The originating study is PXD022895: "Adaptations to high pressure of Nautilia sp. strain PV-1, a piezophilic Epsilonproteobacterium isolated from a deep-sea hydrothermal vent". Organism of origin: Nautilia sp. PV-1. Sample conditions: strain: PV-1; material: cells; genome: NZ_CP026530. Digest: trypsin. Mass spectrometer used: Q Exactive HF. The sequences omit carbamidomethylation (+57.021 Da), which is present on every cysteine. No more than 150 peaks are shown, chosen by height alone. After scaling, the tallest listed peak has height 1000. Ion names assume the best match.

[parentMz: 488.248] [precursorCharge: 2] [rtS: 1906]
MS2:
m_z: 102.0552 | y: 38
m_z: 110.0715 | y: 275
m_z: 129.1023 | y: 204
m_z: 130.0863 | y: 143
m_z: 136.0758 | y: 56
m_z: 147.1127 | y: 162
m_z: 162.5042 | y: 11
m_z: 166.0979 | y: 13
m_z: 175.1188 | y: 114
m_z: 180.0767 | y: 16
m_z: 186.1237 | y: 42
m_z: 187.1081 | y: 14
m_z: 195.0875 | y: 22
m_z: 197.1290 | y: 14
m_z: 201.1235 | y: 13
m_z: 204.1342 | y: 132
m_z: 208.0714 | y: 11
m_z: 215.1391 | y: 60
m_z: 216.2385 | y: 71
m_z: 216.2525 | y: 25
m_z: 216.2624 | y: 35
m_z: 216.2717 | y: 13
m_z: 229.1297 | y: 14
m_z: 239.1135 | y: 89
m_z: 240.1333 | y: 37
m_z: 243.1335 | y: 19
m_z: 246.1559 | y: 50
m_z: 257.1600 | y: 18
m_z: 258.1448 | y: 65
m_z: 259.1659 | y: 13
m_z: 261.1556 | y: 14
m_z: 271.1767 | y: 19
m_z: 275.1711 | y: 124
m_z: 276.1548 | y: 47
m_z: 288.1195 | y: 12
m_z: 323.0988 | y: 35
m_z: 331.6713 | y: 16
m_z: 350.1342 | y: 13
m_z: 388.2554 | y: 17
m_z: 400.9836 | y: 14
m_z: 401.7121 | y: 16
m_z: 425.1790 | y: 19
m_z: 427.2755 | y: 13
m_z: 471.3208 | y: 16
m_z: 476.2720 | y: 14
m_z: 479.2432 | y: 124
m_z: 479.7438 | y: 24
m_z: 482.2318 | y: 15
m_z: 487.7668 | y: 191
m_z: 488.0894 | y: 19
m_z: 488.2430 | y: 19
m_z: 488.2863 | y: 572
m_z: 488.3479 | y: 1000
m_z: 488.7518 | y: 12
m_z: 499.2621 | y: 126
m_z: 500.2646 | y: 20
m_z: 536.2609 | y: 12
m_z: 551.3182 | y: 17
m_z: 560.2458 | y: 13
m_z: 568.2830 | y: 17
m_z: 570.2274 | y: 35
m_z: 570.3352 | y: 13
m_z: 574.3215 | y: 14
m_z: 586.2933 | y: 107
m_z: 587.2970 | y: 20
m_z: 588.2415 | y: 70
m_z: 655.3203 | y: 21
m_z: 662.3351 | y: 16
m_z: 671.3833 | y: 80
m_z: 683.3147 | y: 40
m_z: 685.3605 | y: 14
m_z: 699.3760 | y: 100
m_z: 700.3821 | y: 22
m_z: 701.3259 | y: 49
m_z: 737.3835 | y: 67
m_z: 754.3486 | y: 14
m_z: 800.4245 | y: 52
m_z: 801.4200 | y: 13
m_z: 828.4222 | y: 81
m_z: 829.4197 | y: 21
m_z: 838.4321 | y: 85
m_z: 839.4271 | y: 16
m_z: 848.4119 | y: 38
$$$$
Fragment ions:
147.1127	y(1)
204.1342	y(2)
275.1711	y(3)
388.2554	y(4)
551.3182	y(5)
737.3835	y(7)
838.4321	y(8)
239.1135	b(2)
425.1790	b(4)
588.2415	b(5)
701.3259	b(6)
129.1023	y(1)-H2O
130.0863	y(1)-NH3
186.1237	y(2)-H2O
187.1081	y(2)-NH3
257.1600	y(3)-H2O
258.1448	y(3)-NH3
570.2274	b(5)-H2O
683.3147	b(6)-H2O
754.3486	b(7)-H2O
560.2458	a(5)
479.2432	prec-H2O 2+
288.1195	internal TAD
350.1342	internal ADY
110.0715	immonium H
136.0758	immonium Y
479.7438	prec-H2O 2+ M+1
Ranked matches: {"HTADYIAGK": "99%"}
Modifications: none; Calculated mass: 974.4821 Da; Bonds covered: 7 of 8; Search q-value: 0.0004; Protein: Phosphate ABC transporter, ATP-binding protein (pstB, B9L7X6); Position in protein: 256-264; Precursor neutral mass: 974.481 Da